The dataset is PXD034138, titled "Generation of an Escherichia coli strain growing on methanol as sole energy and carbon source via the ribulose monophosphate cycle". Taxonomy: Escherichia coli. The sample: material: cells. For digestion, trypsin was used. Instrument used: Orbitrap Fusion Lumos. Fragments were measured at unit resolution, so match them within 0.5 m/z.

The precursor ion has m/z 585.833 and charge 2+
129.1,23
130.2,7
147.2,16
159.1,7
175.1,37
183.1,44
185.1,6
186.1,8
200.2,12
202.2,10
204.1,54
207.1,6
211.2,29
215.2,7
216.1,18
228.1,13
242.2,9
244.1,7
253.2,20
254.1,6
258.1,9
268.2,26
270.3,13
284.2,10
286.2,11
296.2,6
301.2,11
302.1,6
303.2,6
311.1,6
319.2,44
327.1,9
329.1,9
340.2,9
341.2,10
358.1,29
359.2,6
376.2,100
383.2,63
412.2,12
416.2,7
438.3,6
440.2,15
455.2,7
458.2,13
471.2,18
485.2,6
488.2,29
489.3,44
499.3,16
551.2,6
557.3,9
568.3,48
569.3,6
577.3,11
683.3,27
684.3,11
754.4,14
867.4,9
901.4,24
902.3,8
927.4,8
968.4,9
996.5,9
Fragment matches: 175.1 y1, 488.2 y4, 901.4 y8, 270.3 b2, 327.1 b3, 455.2 b4, 568.3 b5, 683.3 b6, 754.4 b7, 867.4 b8, 996.5 b9, 471.2 y4-17, 253.2 b2-17, 438.3 b4-17, 551.2 b5-17, 242.2 a2, 569.3 b5 isotope, 684.3 b6 isotope, 902.3 y8 isotope
Possible sequences:
- IRGQIDALER: 0.99
Modified residues: none
Molecular formula: C49H87N17O16
Backbone bonds with an ion: 8 of 9
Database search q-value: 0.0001
Protein: Transcriptional repressor FrmR (frmR, Q8X5J3)
Observed mass: 1169.651 Da